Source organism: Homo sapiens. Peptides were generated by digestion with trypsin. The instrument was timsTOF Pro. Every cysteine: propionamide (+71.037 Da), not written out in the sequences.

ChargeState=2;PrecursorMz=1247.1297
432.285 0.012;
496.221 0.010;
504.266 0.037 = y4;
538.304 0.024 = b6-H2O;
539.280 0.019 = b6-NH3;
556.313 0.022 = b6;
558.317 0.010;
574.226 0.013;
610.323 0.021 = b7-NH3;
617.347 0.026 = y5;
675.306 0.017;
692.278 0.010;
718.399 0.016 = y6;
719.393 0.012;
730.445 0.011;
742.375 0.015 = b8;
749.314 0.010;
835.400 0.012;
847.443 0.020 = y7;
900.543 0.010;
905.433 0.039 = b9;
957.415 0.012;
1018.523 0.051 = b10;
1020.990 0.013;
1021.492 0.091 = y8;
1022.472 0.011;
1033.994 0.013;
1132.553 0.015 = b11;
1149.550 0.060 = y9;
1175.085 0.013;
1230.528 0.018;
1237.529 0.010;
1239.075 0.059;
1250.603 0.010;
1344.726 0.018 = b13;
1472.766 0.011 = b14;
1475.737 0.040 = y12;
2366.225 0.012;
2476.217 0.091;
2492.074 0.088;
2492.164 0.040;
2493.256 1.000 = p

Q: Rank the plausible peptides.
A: AGVLSQADYLNLVQCETLEDLK - almost certain

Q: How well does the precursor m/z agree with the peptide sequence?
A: Using the theoretical m/z of 1247.1307, one obtains an error of -0.8 ppm.

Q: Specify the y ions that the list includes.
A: y4, y5, y6, y7, y8, y9 and y12.

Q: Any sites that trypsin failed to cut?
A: Zero missed sites.

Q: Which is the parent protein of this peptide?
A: V-type proton ATPase subunit d 1 (ATP6V0D1, P61421), residues 25 to 46.